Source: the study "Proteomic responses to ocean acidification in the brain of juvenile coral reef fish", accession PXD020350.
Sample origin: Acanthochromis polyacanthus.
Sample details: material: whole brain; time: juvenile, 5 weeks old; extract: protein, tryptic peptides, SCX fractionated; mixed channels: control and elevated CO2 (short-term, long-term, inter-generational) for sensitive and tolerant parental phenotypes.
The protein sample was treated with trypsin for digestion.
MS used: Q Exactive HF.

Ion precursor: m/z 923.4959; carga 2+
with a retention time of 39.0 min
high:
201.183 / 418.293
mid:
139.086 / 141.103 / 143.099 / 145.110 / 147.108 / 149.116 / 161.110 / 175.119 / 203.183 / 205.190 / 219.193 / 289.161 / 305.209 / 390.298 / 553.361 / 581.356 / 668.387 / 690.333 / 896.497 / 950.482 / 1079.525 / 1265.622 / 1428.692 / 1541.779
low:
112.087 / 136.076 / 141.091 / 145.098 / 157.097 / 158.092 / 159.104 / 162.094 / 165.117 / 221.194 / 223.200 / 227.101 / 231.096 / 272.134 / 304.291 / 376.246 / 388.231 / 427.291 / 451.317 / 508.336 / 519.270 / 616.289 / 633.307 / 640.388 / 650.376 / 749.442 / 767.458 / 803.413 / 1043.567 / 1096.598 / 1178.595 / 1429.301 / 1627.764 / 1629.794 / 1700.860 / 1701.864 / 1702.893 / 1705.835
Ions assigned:
| m/z | ion |
|---|---|
| 112.087 | R-NH3 immonium |
| 136.076 | Y immonium |
| 157.097 | int(VG) |
| 158.092 | y1-NH3 |
| 175.119 | y1 |
| 272.134 | y3-NH3 |
| 289.161 | y3 |
| 305.209 | intact tag |
| 388.231 | y4 |
| 390.298 | a1 |
| 418.293 | b1 |
| 519.270 | y5 |
| 553.361 | a2 |
| 581.356 | b2 |
| 616.289 | y6-NH3 |
| 633.307 | y6 |
| 640.388 | a3 |
| 650.376 | b3-H2O |
| 668.387 | b3 |
| 690.333 | y7 |
| 749.442 | b4-H2O |
| 767.458 | b4 |
| 803.413 | y8 |
| 896.497 | b5 |
| 950.482 | y9 |
| 1043.567 | b6 |
| 1079.525 | y10 |
| 1178.595 | y11 |
| 1265.622 | y12 |
| 1428.692 | y13 |
Proposed peptides:
1) [iTRAQ8plex]-LYSVEFLGNMVGGR - 0.99
Mods: an iTRAQ 8-plex tag on the N-terminus
Formula: C76[13C]7H132N21[15N]O23S
Matched intensity: 53%
Bond coverage: 12 of 13
Protein: Bleomycin hydrolase (A0A3Q1I5I5)
Taxon: Acanthochromis polyacanthus
Precursor neutral mass: 1844.977 Da